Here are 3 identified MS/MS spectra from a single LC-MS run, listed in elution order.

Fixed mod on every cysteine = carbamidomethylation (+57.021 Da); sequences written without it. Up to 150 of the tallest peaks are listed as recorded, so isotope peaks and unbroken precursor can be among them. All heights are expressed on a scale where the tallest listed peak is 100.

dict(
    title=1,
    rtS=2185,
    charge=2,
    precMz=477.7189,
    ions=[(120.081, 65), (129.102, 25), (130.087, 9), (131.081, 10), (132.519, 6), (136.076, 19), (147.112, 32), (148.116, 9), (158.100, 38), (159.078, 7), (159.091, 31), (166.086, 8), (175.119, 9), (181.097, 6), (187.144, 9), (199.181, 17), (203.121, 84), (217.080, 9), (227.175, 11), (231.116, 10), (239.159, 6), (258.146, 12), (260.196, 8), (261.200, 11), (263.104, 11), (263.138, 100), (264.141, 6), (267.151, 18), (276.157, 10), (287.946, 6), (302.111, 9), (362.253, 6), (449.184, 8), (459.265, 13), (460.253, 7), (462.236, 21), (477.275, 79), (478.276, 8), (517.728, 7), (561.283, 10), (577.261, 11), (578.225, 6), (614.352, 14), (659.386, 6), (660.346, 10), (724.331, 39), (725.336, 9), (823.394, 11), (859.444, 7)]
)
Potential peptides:
1. MVFDWEK (prob. 90%)
Chemical formula: C45H63N9O12S
Monoisotopic mass: 953.4317 Da
Backbone bonds with an ion: 6 of 6
Protein's organism: Olea europaea
Residues whose order the peaks leave open: none
Interpreted peaks:
* 147.11 = y1
* 276.16 = y2
* 462.24 = y3
* 577.26 = y4
* 724.33 = y5
* 823.39 = y6
* 231.12 = b2
* 129.10 = y1-H2O
* 130.09 = y1-NH3
* 258.15 = y2-H2O
* 203.12 = a2
* 263.10 = int. FD
* 302.11 = int. DW
* 449.18 = int. FDW
* 578.23 = int. FDWE
* 120.08 = imm. F
* 159.09 = imm. W
* 148.12 = y1 M+1
* 725.34 = y5 M+1

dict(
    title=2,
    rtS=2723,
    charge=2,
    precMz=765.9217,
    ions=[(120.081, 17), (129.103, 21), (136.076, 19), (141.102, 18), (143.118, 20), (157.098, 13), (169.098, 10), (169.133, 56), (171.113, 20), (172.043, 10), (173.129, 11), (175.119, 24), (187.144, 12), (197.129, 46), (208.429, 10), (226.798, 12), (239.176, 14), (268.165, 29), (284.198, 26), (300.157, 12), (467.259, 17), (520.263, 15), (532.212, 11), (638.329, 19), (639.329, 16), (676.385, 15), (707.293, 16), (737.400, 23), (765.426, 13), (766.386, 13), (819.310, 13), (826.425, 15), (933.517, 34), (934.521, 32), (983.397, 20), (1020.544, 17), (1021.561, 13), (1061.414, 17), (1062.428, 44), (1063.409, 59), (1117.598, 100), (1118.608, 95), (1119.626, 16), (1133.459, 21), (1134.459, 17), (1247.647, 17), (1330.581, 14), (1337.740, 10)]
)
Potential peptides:
1. LGIEPSPVVAAFSSR via the M+1 peak (prob. 99%)
Chemical formula: C69H112N18O21
Monoisotopic mass: 1528.8249 Da
Backbone bonds with an ion: 8 of 14
Residues whose order the peaks leave open: L1-G2, P7-V8, A10-S14
Interpreted peaks:
* 175.12 = y1
* 638.33 = y6
* 737.40 = y7
* 933.52 = y9
* 467.26 = y9²⁺
* 1020.54 = y10
* 1117.60 = y11
* 171.11 = b2
* 284.20 = b3
* 143.12 = a2
* 765.43 = precursor²⁺
* 300.16 = int. GIE
* 120.08 = imm. F
* 639.33 = y6 M+1
* 934.52 = y9 M+1
* 1118.61 = y11 M+1

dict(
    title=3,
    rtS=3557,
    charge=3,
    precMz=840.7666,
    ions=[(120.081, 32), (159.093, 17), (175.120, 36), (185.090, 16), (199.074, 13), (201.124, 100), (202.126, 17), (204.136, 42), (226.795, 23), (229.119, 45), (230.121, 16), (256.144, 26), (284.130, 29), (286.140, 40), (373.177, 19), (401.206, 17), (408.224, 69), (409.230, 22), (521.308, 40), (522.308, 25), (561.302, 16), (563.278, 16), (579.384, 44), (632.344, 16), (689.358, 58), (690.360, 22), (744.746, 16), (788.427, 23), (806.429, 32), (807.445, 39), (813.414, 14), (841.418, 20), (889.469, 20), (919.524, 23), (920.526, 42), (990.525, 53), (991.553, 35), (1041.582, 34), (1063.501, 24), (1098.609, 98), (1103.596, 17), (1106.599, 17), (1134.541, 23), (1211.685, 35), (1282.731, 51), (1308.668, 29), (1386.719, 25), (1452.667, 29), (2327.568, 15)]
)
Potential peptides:
1. AGPSSYSLSNVAPWITTVGAGTLDR (prob. 90%)
Chemical formula: C111H174N30O37
Monoisotopic mass: 2519.2656 Da
Backbone bonds with an ion: 10 of 24
Residues whose order the peaks leave open: A1-V11, P13-W14, G21-D24
Interpreted peaks:
* 175.12 = y1
* 561.30 = y5
* 632.34 = y6
* 689.36 = y7
* 788.43 = y8
* 889.47 = y9
* 990.53 = y10
* 1103.60 = y11
* 1386.72 = y13
* 1063.50 = b11
* 1134.54 = b12
* 159.09 = imm. W
* 690.36 = y7 M+1

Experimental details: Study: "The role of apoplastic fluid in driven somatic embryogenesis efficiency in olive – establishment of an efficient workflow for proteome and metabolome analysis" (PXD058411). The analysed material came from Olea europaea subsp. europaea. Conditions of this sample: strain: cultivar Galega vulgar, embryogenic line; material: conditioned culture medium (secretome). The protease used was trypsin. MS instrument: Orbitrap Exploris 240.